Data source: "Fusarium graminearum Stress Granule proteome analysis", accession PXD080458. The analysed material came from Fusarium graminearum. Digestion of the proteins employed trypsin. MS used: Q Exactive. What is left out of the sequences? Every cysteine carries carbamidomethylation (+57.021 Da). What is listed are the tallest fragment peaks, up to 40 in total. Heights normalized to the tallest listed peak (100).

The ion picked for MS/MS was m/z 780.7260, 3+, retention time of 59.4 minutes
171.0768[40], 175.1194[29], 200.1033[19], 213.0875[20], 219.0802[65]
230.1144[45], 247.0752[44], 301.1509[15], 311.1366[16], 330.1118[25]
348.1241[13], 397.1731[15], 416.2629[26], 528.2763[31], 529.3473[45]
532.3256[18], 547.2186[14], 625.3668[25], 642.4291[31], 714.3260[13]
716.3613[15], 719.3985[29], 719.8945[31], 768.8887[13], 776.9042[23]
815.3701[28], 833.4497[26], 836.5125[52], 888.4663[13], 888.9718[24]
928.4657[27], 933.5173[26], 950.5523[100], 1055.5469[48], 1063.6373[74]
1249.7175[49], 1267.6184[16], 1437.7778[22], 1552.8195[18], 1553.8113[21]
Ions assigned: y1 (175.1194) | internal QA (200.1033) | a2 (219.0802) | internal TQ (230.1144) | b2 (247.0752) | internal TQA (301.1509) | b3-18 (330.1118) | b3 (348.1241) | y3 (416.2629) | y4 (529.3473) | y9^2 (532.3256) | b5 (547.2186) | y10^2 (625.3668) | y5 (642.4291) | y12^2 (719.3985) | y12^2 iso1 (719.8945) | y13^2 (776.9042) | y14^2 (833.4497) | y7 (836.5125) | y15-18^2 (888.4663) | y15-17^2 (888.9718) | y8-17 (933.5173) | y8 (950.5523) | y9 (1063.6373) | y10 (1249.7175) | y12 (1437.7778) | y13 (1552.8195) | y13 iso1 (1553.8113)
Matches: {"DMTQAQLDGMWLNGHIIQLR": "99%"}
PTMs: none
Elemental formula: C101H162N30O30S2
Theoretical neutral mass: 2339.1515 Da
Precursor mass error: +2.0 ppm
Backbone bonds with an ion: 14 of 19
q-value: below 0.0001